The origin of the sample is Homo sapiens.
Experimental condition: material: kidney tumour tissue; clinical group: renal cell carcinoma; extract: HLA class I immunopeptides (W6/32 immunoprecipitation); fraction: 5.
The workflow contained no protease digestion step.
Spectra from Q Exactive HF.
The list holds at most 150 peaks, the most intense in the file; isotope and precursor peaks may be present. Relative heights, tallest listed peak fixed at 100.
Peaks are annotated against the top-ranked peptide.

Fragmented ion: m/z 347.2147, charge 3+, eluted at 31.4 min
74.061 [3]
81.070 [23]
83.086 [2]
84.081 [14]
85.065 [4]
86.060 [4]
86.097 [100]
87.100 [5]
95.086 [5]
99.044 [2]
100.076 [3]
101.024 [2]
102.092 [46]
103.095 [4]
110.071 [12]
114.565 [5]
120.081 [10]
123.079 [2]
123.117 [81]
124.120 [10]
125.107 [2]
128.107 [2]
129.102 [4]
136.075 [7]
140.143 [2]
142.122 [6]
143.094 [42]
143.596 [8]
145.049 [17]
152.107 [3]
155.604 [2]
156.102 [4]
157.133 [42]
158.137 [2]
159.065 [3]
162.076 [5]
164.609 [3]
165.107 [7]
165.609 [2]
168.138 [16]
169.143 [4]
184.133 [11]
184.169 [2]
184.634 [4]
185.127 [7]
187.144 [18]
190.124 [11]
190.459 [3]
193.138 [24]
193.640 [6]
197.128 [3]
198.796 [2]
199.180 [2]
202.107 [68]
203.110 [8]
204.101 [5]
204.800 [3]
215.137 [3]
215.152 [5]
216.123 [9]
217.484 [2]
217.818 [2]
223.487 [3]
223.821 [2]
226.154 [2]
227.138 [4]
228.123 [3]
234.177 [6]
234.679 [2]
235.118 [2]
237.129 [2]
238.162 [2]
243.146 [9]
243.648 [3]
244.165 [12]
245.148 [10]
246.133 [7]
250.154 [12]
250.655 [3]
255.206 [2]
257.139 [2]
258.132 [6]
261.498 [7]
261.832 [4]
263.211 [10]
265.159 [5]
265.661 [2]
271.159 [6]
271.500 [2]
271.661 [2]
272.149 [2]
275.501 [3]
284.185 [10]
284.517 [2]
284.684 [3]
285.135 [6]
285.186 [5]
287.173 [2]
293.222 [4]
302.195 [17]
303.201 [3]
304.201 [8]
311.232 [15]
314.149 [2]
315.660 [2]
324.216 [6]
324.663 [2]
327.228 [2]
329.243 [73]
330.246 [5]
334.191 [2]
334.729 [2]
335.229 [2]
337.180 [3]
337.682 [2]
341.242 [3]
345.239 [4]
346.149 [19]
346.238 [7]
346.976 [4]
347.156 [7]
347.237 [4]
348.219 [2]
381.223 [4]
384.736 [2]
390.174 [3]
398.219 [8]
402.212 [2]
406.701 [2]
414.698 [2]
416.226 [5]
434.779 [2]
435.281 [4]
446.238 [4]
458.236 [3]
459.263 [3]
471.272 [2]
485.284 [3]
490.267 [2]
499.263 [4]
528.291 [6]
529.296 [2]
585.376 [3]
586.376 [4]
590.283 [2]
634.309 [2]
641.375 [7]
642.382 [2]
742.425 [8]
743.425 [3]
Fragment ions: y1 2+ 74.06; y2 244.17; y3 381.22; y4 528.29; y5 641.38; y6 742.43; b2 185.13; y1-H2O 129.10; y2-H2O 226.15; y2-NH3 227.14; a2 157.13; internal-IFH 398.22; internal-TIFH 499.26; imm. K-NH3 84.08; imm. L/I 86.10; imm. H 110.07; imm. F 120.08; imm. L/I M+1 87.10; a2 M+1 158.14; y4 M+1 529.30; y5 M+1 642.38; y6 M+1 743.43
First choice: AILTIFHPK
Assignment confidence: 0.99
Molecular formula: C51H82N12O11
Matched intensity: 22%
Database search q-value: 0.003
Species: Homo sapiens